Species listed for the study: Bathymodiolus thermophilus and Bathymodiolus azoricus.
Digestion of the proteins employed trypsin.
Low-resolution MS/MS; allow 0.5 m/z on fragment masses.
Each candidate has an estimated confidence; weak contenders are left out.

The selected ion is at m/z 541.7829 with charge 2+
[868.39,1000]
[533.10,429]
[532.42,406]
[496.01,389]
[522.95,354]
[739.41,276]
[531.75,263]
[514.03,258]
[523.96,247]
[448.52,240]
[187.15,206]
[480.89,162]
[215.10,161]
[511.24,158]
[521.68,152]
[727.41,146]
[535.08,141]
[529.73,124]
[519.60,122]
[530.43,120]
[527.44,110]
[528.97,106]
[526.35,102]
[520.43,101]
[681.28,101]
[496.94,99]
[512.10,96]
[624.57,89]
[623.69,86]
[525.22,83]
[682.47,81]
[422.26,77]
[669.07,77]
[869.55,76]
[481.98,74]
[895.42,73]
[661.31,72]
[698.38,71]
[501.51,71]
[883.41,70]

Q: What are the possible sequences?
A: {"TLEGFLGMSK": "99%"}

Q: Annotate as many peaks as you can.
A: y8 = 868.39, precursor-H2O 2+ = 533.10, y7 = 739.41, a2 = 187.15, b2 = 215.10, y5 = 535.08, y4 = 422.26, y8 isotope = 869.55, b6 = 661.31

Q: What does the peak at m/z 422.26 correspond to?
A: The peak at m/z 422.26 is the ion y4, which here means the last 4 residues (GMSK), charge 1+.